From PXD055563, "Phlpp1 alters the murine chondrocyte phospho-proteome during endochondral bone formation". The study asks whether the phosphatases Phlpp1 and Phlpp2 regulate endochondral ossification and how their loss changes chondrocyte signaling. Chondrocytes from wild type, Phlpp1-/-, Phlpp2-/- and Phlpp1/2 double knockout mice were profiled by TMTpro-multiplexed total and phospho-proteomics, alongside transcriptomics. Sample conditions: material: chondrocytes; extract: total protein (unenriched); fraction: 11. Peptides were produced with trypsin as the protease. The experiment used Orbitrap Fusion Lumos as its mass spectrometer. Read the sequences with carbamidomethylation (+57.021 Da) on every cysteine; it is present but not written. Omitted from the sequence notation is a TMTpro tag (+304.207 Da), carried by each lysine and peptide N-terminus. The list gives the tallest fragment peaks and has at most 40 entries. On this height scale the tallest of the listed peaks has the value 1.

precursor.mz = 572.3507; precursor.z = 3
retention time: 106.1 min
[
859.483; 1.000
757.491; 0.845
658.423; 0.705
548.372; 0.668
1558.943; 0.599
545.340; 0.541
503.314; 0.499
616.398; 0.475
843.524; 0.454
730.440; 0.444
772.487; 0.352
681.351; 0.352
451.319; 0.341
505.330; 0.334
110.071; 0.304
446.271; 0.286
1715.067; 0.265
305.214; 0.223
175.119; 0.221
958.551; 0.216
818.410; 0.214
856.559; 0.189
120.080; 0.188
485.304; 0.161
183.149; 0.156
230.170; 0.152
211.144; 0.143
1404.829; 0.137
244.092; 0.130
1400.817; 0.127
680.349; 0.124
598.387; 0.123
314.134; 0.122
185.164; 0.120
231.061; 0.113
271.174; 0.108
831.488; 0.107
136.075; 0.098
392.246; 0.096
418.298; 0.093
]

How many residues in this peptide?
The peptide has 13 residues.

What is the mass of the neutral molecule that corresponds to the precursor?
Neutral mass = 3 × (m/z − 1.00728) = 1714.030 Da.

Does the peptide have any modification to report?
No reportable modification.

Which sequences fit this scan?
PTLNEVVIVSAIR, 99%

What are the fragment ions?
859.483  b(5)
757.491  y(7)
658.423  y(6)
545.340  y(5)
503.314  b(2)
616.398  b(3)
730.440  b(4)
446.271  y(4)
305.214  whole tag
175.119  y(1)
958.551  b(6)
856.559  y(8)
485.304  b(2)-H2O
244.092  internal NE
598.387  b(3)-H2O
271.174  y(2)-NH3
831.488  a(5)